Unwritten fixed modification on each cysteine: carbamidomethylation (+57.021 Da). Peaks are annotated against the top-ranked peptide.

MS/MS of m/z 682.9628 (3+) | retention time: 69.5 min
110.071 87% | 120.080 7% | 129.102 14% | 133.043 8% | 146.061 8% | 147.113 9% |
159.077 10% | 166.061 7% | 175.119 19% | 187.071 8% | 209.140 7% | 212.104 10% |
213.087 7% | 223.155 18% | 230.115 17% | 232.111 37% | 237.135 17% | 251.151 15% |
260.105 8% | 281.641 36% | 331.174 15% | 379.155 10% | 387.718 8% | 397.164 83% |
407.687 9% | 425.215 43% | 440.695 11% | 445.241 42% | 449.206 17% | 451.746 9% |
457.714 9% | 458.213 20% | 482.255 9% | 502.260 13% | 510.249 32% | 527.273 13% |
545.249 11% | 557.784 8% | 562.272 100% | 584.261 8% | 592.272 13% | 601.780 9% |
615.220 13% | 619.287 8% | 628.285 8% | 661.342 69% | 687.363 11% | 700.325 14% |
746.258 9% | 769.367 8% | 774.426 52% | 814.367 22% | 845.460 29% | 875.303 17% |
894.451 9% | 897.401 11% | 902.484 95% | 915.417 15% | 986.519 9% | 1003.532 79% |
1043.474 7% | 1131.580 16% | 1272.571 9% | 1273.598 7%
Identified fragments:
y1 147.113
y4 445.241
y6 687.363
b5 615.220
b6 746.258
b7 875.303
y1-H2O 129.102
Imm-H 110.071
Best hit: NHTDM(+15.99)MEVDGDVEIPSNK
Confidence: 0.75
Precursor neutral mass: 2045.867 Da

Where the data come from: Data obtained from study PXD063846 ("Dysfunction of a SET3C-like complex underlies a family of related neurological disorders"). The biological source of the sample is Mus musculus. Proteins were subjected to digestion with trypsin. Fragmentation | HCD.